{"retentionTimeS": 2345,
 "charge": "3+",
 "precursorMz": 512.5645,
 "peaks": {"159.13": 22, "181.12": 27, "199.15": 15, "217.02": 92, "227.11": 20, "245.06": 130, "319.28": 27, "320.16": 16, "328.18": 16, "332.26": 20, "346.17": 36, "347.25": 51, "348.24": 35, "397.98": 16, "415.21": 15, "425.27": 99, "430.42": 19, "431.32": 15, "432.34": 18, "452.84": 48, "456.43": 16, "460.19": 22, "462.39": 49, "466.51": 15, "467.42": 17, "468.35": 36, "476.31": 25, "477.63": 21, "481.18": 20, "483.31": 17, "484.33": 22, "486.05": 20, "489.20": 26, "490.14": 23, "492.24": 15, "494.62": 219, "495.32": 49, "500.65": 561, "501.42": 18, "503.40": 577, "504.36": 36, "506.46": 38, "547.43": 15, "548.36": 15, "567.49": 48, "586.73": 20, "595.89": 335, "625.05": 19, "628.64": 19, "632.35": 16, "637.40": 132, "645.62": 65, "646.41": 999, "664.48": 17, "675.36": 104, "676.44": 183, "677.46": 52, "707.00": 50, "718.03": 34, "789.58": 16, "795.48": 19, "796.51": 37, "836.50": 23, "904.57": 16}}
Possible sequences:
1. DETGQTPHLC(cam)YSK (0.99)
Chemical formula: C64H98N18O24S | Explained intensity: 55% | Backbone bonds with an ion: 5 of 12 | Protein: Uncharacterized protein YjcN (yjcN, O31636) | Location: 79-91 | Species: Bacillus subtilis | Observed mass: 1534.672 Da
Peak annotations:
646.41 → y11 2+
503.40 → y8 2+
595.89 → y10 2+
494.62 → y8-H2O 2+ or y8-NH3 2+
637.40 → y11-H2O 2+
245.06 → b2
217.02 → a2 or y2-NH3
452.84 → y7 2+
567.49 → y9 2+
346.17 → b3
227.11 → b2-H2O

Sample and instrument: Organism(s): Bacillus subtilis subsp. subtilis str. 168. Recorded for this sample: strain: 168 trp+; material: cells; extract: trypsin digest; method: LTQ Orbitrap Elite, CID. enzyme=trypsin. Dissociation method: CID. Fragment tolerance: 0.5 m/z.